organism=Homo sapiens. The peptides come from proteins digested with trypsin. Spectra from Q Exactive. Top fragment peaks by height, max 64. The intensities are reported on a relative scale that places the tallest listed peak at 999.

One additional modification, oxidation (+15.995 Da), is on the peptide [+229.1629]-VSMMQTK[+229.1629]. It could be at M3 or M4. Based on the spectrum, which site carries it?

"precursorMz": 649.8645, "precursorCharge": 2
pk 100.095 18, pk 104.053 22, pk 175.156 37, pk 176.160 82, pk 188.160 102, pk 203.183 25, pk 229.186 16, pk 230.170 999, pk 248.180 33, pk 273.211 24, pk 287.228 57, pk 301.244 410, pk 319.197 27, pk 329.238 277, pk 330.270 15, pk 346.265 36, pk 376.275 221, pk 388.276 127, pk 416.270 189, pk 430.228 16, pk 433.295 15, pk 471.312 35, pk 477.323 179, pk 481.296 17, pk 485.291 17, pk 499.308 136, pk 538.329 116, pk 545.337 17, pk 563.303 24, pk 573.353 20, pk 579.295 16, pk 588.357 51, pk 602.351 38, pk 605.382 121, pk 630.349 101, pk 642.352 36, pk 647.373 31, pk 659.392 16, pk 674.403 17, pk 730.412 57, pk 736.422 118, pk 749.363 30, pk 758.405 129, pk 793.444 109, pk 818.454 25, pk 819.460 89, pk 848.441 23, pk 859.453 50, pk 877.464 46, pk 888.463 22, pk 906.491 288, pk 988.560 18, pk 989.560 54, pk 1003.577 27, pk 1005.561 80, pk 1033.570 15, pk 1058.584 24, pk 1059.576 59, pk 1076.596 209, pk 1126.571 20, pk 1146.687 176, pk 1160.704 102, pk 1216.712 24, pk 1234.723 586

With the modification at M3, the peptide reads [+229.1629]-VSM[+15.9949]MQTK[+229.1629]. Judged by b_3 at 563.303 and y_4 at 736.422, the fit is to M3 and not to M4.

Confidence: 99%
Matched peaks: 104.053 -> imm(M), 230.170 -> whole tag, 301.244 -> a_1, 329.238 -> b_1, 376.275 -> y_1, 388.276 -> a_2, 416.270 -> b_2, 477.323 -> y_2, 499.308 -> b_3-CH4SO, 563.303 -> b_3, 588.357 -> y_3-NH3, 605.382 -> y_3, 630.349 -> b_4-CH4SO, 736.422 -> y_4, 758.405 -> b_5-CH4SO, 819.460 -> y_5-CH4SO, 859.453 -> b_6-CH4SO, 906.491 -> y_6-CH4SO